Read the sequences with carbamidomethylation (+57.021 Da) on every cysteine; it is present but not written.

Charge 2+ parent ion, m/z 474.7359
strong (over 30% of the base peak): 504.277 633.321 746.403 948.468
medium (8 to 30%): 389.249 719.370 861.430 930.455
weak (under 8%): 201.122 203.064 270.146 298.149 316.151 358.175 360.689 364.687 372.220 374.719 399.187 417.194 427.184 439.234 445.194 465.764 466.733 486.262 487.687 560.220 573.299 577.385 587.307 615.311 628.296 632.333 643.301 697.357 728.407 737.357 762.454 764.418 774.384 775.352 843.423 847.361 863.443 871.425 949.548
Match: SDLEDK[+86.0368]R
ID confidence: 0.90
Mods: hydroxyisobutyrylation on K6
Calculated monoisotopic mass: 947.4560 Da
Precursor error: +1.3 ppm
Share of listed intensity explained: 80%
Backbone bonds with an ion: 5 of 6
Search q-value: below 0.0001
Order not fixed by the main ion series: K6-R7
Peak identities:
m/z 746.40: y5
m/z 633.32: y4
m/z 948.47: p
m/z 504.28: y3
m/z 861.43: y6
m/z 389.25: y2
m/z 316.15: b3
m/z 427.18: b4-H2O
m/z 445.19: b4
m/z 560.22: b5
m/z 486.26: y3-H2O
m/z 615.31: y4-H2O
m/z 417.19: a4
m/z 843.42: y6-H2O
m/z 728.41: y5-H2O
m/z 203.06: b2
m/z 372.22: y2-NH3

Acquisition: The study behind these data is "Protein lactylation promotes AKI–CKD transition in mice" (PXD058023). The sample is from Mus musculus. The proteins were cleaved with trypsin. The mass spectrometer was timsTOF Pro. Charge deconvolution was applied to those fragments whose charge was readable.